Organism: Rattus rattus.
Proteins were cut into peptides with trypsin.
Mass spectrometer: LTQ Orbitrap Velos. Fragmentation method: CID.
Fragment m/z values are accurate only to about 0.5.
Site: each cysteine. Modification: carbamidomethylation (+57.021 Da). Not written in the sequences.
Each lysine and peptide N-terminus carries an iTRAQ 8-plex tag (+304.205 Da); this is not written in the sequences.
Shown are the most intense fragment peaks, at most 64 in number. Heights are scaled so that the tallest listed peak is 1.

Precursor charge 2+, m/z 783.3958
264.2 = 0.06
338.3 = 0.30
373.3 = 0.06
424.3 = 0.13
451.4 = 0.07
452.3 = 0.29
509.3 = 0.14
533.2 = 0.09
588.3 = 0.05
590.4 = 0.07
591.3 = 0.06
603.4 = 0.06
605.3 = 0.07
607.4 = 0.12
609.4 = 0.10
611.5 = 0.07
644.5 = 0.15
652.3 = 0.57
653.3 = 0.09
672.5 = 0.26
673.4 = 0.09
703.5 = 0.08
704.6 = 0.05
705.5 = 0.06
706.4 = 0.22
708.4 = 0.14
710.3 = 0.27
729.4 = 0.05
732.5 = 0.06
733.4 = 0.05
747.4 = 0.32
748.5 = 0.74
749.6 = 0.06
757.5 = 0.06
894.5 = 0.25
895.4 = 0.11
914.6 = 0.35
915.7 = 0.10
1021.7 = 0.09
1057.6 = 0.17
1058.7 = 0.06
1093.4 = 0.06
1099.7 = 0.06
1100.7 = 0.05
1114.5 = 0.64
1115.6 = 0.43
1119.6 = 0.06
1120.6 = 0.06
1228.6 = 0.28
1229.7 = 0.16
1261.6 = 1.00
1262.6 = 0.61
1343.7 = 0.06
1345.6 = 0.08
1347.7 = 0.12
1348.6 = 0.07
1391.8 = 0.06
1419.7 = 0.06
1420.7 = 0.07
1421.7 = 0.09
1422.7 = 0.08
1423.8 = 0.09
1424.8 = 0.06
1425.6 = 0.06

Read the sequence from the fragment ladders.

The precursor ion (m/z 783.3958, charge 2+) has a neutral mass of 1564.777 Da.

Here is the y series, read from the C-terminus and starting from water plus a proton (19.018):
y2 338.3: +319.3 = a gap, perhaps R + Y
y 652.3: +314.0 = a gap, perhaps Q + W
y 894.5: +242.2 = a gap, perhaps E + L/I, or N + Q
y 1057.6: +163.1 = Y
y 1114.5: +56.9 = G
Between the last y ion and the whole peptide (MH+): 451.3 = F with the terminal +304.21

b series | from N-terminus | start H+ (1.007):
b1 452.3: +451.3 = F with the terminal +304.21
b2 509.3: +57.0 = G
b3 672.5: +163.2 = Y
b5 914.6: +242.1 = a gap, perhaps E + L/I, or N + Q
b7 1099.7: +185.1 = a gap, perhaps A + N, or G + Q
b8 1228.6: +128.9 = E
b9 1391.8: +163.2 = Y
(MH+ - H2O) less the final b ion: 156.0 = R

These steps get as far as FGY(242.1 Da)(185.1 Da)EYR, leaving the gaps open.

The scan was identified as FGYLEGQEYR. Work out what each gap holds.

242.1 = LE (calculated 242.127)
185.1 = GQ (calculated 185.080)
Peptide mass: 1564.783 Da (calculated).

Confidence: firm, 99%
Fragment ions: 338.3 -> y(2)+; 424.3 -> a(1)+; 452.3 -> b(1)+; 509.3 -> b(2)+; 644.5 -> a(3)+; 652.3 -> y(5)+; 653.3 -> y(5)+ 13C; 672.5 -> b(3)+; 673.4 -> b(3)+ 13C; 757.5 -> a(4)+; 894.5 -> y(7)+; 895.4 -> y(7)+ 13C; 914.6 -> b(5)+; 915.7 -> b(5)+ 13C; 1057.6 -> y(8)+; 1058.7 -> y(8)+ 13C; 1099.7 -> b(7)+; 1100.7 -> b(7)+ 13C; 1114.5 -> y(9)+; 1115.6 -> y(9)+ 13C; 1228.6 -> b(8)+; 1229.7 -> b(8)+ 13C; 1391.8 -> b(9)+